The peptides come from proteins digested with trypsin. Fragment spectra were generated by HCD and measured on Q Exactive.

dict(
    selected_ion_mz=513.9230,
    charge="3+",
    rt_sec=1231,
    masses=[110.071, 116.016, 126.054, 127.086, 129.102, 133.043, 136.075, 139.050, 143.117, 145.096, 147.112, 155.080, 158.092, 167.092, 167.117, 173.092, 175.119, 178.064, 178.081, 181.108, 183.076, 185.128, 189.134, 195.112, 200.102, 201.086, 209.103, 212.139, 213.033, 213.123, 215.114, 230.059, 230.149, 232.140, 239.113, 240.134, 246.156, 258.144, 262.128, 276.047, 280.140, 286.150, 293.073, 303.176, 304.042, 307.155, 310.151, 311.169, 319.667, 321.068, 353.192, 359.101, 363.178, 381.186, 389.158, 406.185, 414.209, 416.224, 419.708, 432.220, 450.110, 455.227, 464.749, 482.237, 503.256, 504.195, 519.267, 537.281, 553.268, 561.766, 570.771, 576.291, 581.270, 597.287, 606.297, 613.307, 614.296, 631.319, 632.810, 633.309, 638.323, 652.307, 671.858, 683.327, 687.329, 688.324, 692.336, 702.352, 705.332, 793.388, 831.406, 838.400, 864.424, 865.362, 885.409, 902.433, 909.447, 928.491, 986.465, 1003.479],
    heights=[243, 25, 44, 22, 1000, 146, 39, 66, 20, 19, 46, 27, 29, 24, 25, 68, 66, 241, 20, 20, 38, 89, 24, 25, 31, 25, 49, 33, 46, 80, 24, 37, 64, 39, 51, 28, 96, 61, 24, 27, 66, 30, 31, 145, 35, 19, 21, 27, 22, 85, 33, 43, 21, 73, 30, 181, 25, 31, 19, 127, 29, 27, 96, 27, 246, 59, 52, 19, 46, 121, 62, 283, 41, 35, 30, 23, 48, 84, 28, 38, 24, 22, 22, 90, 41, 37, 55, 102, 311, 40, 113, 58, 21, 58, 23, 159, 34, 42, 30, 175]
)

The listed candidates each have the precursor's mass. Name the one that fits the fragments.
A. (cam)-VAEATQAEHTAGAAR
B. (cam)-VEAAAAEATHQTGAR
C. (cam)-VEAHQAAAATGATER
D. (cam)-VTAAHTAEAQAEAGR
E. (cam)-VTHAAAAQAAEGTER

D fits best. Matched ions (b and y): 4 for A, 5 for B, 3 for C, 22 for D and 6 for E.

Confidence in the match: good
Fragment assignments:
mz,ion
110.071,immonium H
129.102,a1
145.096,internal TA-CO
155.080,internal TA-H2O
158.092,y1-NH3
173.092,internal TA
175.119,y1
181.108,internal AH-CO
183.076,internal AE-H2O
200.102,internal AQ
201.086,internal AE
209.103,internal AH
215.114,y2-NH3
230.149,a2
232.140,y2
239.113,internal HT
240.134,b2-H2O
258.144,b2
280.140,internal AAH
286.150,y3-NH3
303.176,y3
307.155,y6-H2O^2
310.151,internal AHT
311.169,b3-H2O
319.667,b6^2
381.186,internal TAAH
414.209,y4-H2O
419.708,b8^2
432.220,y4
455.227,b9^2
503.256,y5
519.267,b5-H2O
537.281,b5
561.766,y11-H2O^2
570.771,y11^2
597.287,y12-H2O^2
606.297,y12^2
613.307,y6-H2O
614.296,y6-NH3
631.319,y6
632.810,y13-H2O^2
633.309,y13-NH3^2
638.323,b6
683.327,b14^2
692.336,y14^2
702.352,y7
831.406,y8
838.400,b8
885.409,y9-NH3
902.433,y9
909.447,b9
986.465,y10-NH3
1003.479,y10